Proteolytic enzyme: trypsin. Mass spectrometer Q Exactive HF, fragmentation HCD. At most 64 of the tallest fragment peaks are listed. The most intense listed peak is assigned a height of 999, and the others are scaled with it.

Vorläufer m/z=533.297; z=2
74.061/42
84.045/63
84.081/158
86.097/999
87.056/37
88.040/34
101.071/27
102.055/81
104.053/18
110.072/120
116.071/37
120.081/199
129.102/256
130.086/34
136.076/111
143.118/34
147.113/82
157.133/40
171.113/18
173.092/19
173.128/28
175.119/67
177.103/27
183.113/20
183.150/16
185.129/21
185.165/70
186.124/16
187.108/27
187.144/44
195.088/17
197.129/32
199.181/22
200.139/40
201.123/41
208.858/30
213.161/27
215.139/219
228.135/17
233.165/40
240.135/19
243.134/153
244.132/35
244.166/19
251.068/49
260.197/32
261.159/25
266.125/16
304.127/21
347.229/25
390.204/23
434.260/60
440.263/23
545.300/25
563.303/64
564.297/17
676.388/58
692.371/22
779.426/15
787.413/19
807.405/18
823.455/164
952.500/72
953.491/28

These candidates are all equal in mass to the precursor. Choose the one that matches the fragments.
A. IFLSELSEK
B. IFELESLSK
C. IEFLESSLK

Choice C (IEFLESSLK).

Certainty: very strong
Peak annotations: Imm-E-H2O = 84.05; Imm-K-NH3 = 84.08; Imm-L/I = 86.10; Imm-E = 102.06; Imm-F = 120.08; y1-H2O = 129.10; y1-NH3 = 130.09; y1 = 147.11; int(SL-CO) = 173.13; int(SL-H2O) = 183.11; int(SL) = 201.12; a2 = 215.14; int(FL-CO) = 233.17; b2 = 243.13; y2 = 260.20; int(FL) = 261.16; y3 = 347.23; b3 = 390.20; y4 = 434.26; y5 = 563.30; y6 = 676.39; y7 = 823.46; y8 = 952.50